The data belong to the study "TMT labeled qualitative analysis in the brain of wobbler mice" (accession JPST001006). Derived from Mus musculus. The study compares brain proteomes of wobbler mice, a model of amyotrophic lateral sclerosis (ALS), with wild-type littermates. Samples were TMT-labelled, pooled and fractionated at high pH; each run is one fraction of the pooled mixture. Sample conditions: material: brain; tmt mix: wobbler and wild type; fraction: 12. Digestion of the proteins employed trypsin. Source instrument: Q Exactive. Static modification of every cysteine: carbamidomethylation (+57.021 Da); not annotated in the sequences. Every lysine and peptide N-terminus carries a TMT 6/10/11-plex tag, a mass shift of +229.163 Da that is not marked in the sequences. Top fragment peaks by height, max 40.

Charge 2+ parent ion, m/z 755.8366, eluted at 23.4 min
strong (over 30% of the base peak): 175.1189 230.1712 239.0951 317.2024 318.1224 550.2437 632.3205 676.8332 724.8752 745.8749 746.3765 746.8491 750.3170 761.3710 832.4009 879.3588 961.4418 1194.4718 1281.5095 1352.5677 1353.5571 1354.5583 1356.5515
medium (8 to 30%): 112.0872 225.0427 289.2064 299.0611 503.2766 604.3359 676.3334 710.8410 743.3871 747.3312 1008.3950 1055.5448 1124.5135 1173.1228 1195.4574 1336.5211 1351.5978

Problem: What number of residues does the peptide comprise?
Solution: 10 amino acid residues.

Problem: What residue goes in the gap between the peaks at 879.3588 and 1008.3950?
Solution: The separation is 129.0362, consistent with glutamate (E) at residue mass 129.0426.

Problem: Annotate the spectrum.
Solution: 175.12 (y1), 550.24 (y4), 750.32 (y6), 879.36 (y7), 1008.40 (y8), 1194.47 (y9), 317.20 (b1), 503.28 (b2), 632.32 (b3), 761.37 (b4), 832.40 (b5), 961.44 (b6), 318.12 (y2-NH3), 289.21 (a1), 604.34 (a3), 746.85 (parent-H2O++), 747.33 (parent-NH3++), 112.09 (R-NH3 immonium), 230.17 (tag ion)

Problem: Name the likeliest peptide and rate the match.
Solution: SWEEAESQCR, very high

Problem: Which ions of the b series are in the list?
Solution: b1, b2, b3, b4, b5 and b6.

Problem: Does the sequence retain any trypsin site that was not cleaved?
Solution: No, none.

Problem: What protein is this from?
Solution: Brevican core protein (Bcan, Q61361), residues 684 to 693.

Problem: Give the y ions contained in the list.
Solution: y1, y4, y6, y7, y8 and y9.